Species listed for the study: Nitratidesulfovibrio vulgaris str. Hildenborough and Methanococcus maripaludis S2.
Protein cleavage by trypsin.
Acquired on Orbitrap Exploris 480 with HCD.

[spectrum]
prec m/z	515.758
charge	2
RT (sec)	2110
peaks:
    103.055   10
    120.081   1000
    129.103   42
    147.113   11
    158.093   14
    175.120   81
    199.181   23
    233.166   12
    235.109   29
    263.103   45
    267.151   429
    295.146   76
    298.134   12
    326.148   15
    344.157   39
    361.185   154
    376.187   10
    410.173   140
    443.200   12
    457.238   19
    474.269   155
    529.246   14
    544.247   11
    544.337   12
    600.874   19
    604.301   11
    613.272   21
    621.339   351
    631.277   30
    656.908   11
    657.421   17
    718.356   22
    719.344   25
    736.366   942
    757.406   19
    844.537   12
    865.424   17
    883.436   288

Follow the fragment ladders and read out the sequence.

Neutral mass 1029.501 Da (precursor m/z 515.758, 2+).

y series | from C-terminus | start H2O + H+ (19.018):
y1 175.120: +156.102 = R
y ion 361.185: +186.065 = a mass that would fit W, or A + D, or E + G
y ion 474.269: +113.084 = L/I
y ion 621.339: +147.070 = F
y ion 736.366: +115.027 = D
y ion 883.436: +147.070 = F
From the end of the y ladder to the whole peptide (MH+): 147.07 = F

Beginning at a proton (1.007), read the b ions from the N-terminus:
b2 295.146: +294.139 = a mass that would fit F + F
b3 410.173: +115.027 = D

Reading, N- to C-terminus: FFDFL{186.065}R (unresolved stretches are given as masses). L = Leu or Ile.

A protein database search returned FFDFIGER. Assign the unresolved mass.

Gap 186.065 -> GE (186.064)
Peptide mass: 1029.492 Da (calculated).

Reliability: 99%
Interpreted peaks: 175.120: y1, 361.185: y3, 474.269: y4, 621.339: y5, 736.366: y6, 883.436: y7, 295.146: b2, 410.173: b3, 158.093: y1-17, 344.157: y3-17, 457.238: y4-17, 718.356: y6-18, 719.344: y6-17, 865.424: y7-18, 267.151: a2, 235.109: internal-FD-28, 263.103: internal-FD, 376.187: internal-DFI, 120.081: immonium F